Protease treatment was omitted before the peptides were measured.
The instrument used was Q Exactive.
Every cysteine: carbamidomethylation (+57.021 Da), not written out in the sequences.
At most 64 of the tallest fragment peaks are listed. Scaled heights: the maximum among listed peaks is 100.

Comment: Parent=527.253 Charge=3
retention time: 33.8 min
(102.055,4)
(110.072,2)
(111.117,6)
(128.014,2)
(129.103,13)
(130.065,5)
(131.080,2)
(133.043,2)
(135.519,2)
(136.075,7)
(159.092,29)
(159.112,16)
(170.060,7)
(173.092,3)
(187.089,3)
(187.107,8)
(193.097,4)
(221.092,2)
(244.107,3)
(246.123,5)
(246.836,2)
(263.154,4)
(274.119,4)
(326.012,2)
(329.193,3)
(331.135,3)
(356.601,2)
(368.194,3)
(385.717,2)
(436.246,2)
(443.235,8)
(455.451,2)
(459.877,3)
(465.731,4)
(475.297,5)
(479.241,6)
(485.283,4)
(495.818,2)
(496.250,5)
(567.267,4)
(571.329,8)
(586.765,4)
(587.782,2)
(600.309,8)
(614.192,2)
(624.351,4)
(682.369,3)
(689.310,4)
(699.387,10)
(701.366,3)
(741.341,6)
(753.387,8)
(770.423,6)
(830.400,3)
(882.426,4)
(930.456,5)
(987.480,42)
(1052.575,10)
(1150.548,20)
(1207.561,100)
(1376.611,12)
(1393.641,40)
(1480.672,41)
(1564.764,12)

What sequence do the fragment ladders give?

For the precursor at m/z 527.253 in charge state 3+, the neutral mass is 1578.737 Da.

Reading the y ions from the C-terminus, with water plus a proton (19.018) as the start:
y2 173.092: +154.074 = a gap that fits G + P (order open)
y3 329.193: +156.101 = R
y4 443.235: +114.042 = N
y5 571.329: +128.094 = K
y6 699.387: +128.058 = Q
y7 770.423: +71.036 = A
y8 930.456: +160.033 = C(+57.02)
y9 987.480: +57.024 = G
y10 1150.548: +163.068 = Y
y11 1207.561: +57.013 = G
y12 1393.641: +186.080 = W
y13 1480.672: +87.031 = S
Gap between the last y ion and the whole peptide (MH+): 99.07 = V

Partial sequence: VSWGYGCAQKNR<gap 154.074>.

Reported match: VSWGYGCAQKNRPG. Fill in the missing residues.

Gap 154.074 -> PG (154.074)
Whole peptide: calculated 1578.736 Da, measured 1578.737.

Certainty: very strong
Explained peaks: y2 173.092, y3 329.193, y4 443.235, y5 571.329, y6 699.387, y7 770.423, y7²⁺ 385.717, y8 930.456, y8²⁺ 465.731, y9 987.480, y10 1150.548, y11 1207.561, y12 1393.641, y13 1480.672, b2 187.107, y6-NH3 682.369, y12-NH3 1376.611, a2 159.112, internal GY-CO 193.097, internal GY 221.092, internal WG 244.107, internal SW-CO 246.123, internal SW 274.119, C(cam) immonium 133.043, Y immonium 136.075, W immonium 159.092